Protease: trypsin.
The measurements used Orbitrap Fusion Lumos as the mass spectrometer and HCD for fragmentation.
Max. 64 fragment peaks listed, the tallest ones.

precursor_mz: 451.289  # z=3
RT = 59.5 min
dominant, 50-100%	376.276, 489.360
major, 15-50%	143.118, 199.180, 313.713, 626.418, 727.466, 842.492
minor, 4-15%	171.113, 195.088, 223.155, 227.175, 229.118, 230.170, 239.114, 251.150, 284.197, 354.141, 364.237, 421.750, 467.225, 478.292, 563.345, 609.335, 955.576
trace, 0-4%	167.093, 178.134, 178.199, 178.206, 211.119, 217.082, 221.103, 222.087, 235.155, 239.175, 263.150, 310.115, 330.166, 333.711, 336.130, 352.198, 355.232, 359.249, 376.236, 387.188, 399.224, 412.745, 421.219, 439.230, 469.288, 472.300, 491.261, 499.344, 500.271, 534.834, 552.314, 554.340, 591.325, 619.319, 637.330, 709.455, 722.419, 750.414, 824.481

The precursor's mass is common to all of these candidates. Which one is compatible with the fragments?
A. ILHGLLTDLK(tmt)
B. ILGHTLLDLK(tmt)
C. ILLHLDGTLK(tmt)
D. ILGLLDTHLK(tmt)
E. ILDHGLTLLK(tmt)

Candidate D, ILGLLDTHLK(tmt).

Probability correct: 99%
Assigned peaks: 143.118: int(LG-28); 171.113: int(LG); 199.180: a2; 211.119: int(TH-28); 217.082: int(DT); 221.103: int(TH-18); 223.155: int(HL-28); 227.175: b2; 229.118: int(LD); 230.170: tag ion; 239.114: int(TH); 251.150: int(HL); 284.197: b3; 313.713: y3^2; 330.166: int(LDT); 336.130: int(DTH-18); 352.198: int(THL); 354.141: int(DTH); 355.232: y4-18^2; 359.249: y1-17; 364.237: y4^2; 376.276: y1; 399.224: int(GLLD); 412.745: y5-18^2; 421.750: y5^2; 467.225: int(LDTH); 469.288: y6-18^2; 478.292: y6^2; 489.360: y2; 534.834: y7^2; 554.340: y8-18^2; 563.345: y8^2; 626.418: y3; 709.455: y4-18; 727.466: y4; 824.481: y5-18; 842.492: y5; 955.576: y6